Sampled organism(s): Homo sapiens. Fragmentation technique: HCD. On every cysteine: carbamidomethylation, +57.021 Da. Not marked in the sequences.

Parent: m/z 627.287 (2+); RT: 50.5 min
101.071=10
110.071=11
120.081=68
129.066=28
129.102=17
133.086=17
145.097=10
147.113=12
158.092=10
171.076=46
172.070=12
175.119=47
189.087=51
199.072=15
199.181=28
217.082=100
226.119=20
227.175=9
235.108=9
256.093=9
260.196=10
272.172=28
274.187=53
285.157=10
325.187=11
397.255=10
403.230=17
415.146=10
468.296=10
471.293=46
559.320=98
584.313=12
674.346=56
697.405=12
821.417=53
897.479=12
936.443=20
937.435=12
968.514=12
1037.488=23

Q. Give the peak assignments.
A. {"175.12": "y1 +R", "274.19": "y2 +V", "403.23": "y3 +E", "559.32": "y5 +GV", "674.35": "y6 +D", "821.42": "y7 +F", "936.44": "y8 +D", "1037.49": "y9 +T", "217.08": "b2 +TD", "158.09": "y1-17", "199.07": "b2-18", "415.15": "b4-18", "189.09": "a2", "120.08": "imm F"}

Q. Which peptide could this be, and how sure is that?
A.
- TDTDFDGVEVR (0.99)

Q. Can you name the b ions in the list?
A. b2.

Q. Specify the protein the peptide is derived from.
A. Neutral cholesterol ester hydrolase 1 (NCEH1, Q6PIU2), residues 83 to 93.

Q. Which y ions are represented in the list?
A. y1, y2, y3, y5, y6, y7, y8 and y9.

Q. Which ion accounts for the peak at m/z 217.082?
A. That peak, m/z 217.082, is b2: the first 2 residues (TD), charge 1+.